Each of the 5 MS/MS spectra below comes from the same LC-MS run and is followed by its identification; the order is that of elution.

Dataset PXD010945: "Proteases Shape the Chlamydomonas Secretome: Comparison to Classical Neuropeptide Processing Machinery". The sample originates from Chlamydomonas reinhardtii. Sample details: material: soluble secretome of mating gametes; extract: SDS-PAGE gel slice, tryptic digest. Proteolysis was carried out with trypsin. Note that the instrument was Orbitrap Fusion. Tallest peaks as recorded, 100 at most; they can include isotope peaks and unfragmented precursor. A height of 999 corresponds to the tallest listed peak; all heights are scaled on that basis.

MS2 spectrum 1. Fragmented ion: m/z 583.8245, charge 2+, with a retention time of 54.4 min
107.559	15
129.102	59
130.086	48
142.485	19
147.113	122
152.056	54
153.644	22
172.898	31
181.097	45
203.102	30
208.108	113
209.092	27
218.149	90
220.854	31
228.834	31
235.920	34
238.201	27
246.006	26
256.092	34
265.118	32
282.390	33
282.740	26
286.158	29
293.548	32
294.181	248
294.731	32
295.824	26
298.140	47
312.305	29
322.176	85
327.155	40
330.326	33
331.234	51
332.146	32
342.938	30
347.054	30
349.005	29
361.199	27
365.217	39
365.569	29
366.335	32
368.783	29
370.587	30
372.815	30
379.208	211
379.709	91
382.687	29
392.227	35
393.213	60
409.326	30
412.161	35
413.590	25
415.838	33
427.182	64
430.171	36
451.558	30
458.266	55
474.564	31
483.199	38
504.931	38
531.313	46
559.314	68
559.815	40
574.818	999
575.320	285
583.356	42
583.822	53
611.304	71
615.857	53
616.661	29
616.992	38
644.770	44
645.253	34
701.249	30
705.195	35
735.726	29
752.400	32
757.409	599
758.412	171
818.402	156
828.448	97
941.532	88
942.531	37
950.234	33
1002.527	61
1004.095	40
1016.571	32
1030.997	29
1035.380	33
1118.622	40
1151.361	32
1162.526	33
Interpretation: QPLAPEAEIAK
Confidence: 99%
Matched peaks: prec-H2O++ = 574.818 | y7+ = 757.409 | prec-H2O++ isotope = 575.320 | y7++ = 379.208 | y7+ isotope = 758.412 | b8-H2O+ = 818.402 | y1+ = 147.113 | b2-H2O+ = 208.108 | y8+ = 828.448 | y7++ isotope = 379.709 | y2+ = 218.149 | y9+ = 941.532 | b3-NH3+ = 322.176 | internal PEAEIA = 611.304 | internal PEAE = 427.182 | b10-H2O+ = 1002.527 | b4-NH3+ = 393.213 | y1-H2O+ = 129.102 | prec++ = 583.822 | y3+ = 331.234 | y1-NH3+ = 130.086 | internal APE = 298.140 | y5+ = 531.313 | y9+ isotope = 942.531 | b4-H2O+ = 392.227 | b2-NH3+ = 209.092

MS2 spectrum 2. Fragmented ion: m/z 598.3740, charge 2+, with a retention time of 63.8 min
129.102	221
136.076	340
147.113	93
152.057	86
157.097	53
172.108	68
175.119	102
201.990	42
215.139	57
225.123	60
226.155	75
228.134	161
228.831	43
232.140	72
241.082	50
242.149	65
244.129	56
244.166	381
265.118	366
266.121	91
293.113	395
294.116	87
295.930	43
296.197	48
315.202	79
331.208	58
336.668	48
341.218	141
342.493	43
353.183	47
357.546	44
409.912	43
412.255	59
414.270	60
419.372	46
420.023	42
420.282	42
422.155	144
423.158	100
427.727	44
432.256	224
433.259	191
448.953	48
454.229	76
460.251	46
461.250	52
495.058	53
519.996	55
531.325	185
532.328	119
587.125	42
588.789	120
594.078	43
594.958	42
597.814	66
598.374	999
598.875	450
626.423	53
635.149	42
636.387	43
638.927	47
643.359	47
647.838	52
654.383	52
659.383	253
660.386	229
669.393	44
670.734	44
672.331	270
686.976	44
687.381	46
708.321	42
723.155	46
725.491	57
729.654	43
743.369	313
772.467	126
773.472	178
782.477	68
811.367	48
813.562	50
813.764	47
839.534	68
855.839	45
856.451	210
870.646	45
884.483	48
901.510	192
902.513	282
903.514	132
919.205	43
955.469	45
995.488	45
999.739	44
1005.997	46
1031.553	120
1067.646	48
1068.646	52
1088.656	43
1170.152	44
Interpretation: KDINVVLVAPK
Confidence: 90%
Matched peaks: prec++ = 598.374 | prec++ isotope = 598.875 | y2+ = 244.166 | y1-H2O+ = 129.102 | y1+ = 147.113 | y3+ = 315.202 | b4-NH3+ = 454.229 | y2-H2O+ = 226.155 | b7+ = 782.477 | y8+ = 839.534 | y4+ = 414.270 | y7+ = 725.491 | b2+ = 244.129 | y6+ = 626.423 | y10+ isotope = 1068.646 | y10+ = 1067.646 | b6+ = 669.393

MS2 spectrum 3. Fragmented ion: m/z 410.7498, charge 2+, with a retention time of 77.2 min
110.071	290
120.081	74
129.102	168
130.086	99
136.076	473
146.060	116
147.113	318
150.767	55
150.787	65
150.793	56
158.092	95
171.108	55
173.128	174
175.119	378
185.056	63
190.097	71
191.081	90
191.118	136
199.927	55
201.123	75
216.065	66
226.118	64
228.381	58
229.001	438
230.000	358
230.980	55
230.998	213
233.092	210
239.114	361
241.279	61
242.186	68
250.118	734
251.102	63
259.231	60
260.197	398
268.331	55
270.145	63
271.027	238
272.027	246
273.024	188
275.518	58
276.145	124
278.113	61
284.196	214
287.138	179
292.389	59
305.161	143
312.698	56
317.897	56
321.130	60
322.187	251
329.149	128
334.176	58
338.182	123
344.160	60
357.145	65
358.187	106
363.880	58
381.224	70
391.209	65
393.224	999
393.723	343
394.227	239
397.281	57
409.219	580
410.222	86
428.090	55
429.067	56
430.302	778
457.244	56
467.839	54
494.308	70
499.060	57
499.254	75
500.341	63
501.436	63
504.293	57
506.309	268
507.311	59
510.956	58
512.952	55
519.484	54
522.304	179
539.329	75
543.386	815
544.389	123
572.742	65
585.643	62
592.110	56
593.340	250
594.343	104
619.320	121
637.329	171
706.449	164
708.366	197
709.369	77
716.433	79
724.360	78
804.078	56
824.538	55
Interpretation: NYLGILK
Confidence: 95%
Matched peaks: y5+ = 543.386 | y4+ = 430.302 | a2+ = 250.118 | imm Y = 136.076 | y2+ = 260.197 | y1+ = 147.113 | internal LGI = 284.196 | y1-H2O+ = 129.102 | y6+ = 706.449 | y5+ isotope = 544.389 | y1-NH3+ = 130.086 | y2-H2O+ = 242.186 | b2+ = 278.113 | internal YLG = 334.176 | internal LGIL = 397.281

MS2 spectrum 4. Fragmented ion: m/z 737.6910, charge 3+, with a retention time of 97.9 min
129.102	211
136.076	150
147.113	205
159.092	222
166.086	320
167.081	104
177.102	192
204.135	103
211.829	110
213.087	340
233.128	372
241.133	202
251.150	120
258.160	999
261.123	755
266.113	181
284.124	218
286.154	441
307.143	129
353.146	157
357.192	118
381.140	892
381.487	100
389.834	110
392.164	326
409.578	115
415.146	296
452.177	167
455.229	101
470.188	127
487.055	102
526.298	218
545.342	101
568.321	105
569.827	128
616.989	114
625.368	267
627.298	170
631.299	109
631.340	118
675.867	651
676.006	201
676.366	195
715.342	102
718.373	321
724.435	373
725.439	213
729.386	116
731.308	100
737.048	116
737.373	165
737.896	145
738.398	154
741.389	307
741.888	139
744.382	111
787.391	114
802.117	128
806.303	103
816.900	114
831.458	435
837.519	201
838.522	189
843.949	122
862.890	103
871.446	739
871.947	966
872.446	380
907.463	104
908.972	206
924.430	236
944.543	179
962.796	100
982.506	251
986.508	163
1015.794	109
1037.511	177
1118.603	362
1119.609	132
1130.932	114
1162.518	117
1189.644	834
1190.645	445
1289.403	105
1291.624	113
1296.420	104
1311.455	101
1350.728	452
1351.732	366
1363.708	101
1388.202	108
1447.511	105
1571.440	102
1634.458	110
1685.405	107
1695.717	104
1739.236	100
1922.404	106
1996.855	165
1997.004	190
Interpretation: EGPDAPYMPDSDVIVVHLEK
Confidence: 99%
Matched peaks: y15++ isotope = 871.947 | b4-H2O+ = 381.140 | y15++ = 871.446 | y12++ = 675.867 | y12+ = 1350.728 | y15++ 2nd isotope = 872.446 | y6+ = 724.435 | y12+ isotope = 1351.732 | internal PYM = 392.164 | y13++ = 741.389 | internal PDSD = 415.146 | y5+ = 625.368 | b3+ = 284.124 | y4+ = 526.298 | y6+ isotope = 725.439 | y1-H2O+ = 129.102 | y1+ = 147.113 | y7+ = 837.519 | y12++ isotope = 676.366 | y7+ isotope = 838.522 | b3-H2O+ = 266.113 | internal PDSDVI = 627.298 | b5-H2O+ = 452.177 | imm Y = 136.076 | y13++ isotope = 741.888 | y10++ = 569.827 | b5+ = 470.188
Probable co-eluting peptide: WVASSLLSGADQIK/2 at m/z 737.90, with b2+ = 286.154 | b3+ = 357.192 | y6+ = 631.340 | y7+ = 718.373 | y8+ = 831.458 | y9+ = 944.543 | y11+ = 1118.603 | y12+ = 1189.644

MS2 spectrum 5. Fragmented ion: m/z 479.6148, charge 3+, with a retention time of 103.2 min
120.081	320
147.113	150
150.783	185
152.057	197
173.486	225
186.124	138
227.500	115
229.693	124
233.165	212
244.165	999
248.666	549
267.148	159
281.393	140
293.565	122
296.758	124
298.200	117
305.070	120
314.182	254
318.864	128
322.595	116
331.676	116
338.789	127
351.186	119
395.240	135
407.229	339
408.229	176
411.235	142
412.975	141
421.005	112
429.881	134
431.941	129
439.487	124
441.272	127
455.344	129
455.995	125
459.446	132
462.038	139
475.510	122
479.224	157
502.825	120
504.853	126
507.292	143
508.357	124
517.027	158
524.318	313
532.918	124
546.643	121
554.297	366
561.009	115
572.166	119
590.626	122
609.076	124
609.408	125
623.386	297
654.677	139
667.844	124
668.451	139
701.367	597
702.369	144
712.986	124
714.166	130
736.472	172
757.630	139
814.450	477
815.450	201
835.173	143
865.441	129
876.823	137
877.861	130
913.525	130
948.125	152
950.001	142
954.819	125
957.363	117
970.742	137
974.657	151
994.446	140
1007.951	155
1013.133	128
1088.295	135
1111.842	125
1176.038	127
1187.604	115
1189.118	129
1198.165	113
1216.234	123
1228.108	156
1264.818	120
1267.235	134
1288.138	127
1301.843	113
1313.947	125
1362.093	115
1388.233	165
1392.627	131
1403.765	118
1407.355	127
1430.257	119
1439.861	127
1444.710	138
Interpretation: GKQPIVLFFYPK
Confidence: 99%
Matched peaks: y2+ = 244.165 | y5+ = 701.367 | y6+ = 814.450 | y4+ = 554.297 | y3+ = 407.229 | imm F = 120.081 | b5+ = 524.318 | b6+ = 623.386 | b3+ = 314.182 | y6+ isotope = 815.450 | internal LFF = 408.229 | b7+ = 736.472 | y1+ = 147.113 | y5+ isotope = 702.369 | b5-NH3+ = 507.292 | b4+ = 411.235 | b2+ = 186.124 | y7+ = 913.525 | y5++ = 351.186